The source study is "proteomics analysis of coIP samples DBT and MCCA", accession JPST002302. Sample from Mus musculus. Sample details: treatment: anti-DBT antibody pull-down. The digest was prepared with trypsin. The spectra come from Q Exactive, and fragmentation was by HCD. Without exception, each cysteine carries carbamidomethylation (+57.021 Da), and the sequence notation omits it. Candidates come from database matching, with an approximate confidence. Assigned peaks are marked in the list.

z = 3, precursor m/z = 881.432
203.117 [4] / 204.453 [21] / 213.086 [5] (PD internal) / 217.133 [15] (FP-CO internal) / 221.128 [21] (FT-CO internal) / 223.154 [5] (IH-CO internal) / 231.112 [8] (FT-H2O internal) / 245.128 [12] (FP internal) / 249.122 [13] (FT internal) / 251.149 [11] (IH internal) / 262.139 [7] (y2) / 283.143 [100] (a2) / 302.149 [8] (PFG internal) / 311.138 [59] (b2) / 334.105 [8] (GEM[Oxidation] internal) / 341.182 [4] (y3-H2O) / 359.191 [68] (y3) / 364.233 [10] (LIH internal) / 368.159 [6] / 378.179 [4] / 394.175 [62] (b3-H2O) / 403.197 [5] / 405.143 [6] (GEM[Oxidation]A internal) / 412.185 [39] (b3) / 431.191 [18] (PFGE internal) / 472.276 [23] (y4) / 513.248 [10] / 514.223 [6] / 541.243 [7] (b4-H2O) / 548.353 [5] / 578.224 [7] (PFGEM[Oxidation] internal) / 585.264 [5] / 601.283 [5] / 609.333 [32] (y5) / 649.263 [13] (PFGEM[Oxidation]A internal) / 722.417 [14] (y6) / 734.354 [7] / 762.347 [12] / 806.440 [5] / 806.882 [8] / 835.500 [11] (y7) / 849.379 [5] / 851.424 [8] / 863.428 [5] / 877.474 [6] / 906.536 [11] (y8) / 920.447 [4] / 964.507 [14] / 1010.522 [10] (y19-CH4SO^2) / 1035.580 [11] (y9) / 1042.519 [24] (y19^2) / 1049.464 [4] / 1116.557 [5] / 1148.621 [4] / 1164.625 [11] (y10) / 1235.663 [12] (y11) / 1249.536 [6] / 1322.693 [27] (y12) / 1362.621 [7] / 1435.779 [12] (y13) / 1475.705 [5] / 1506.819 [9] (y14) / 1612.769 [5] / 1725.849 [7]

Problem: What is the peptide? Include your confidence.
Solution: YFTFPFGEM[Oxidation]ALSAEEALIHLPDK (very strong, 99%)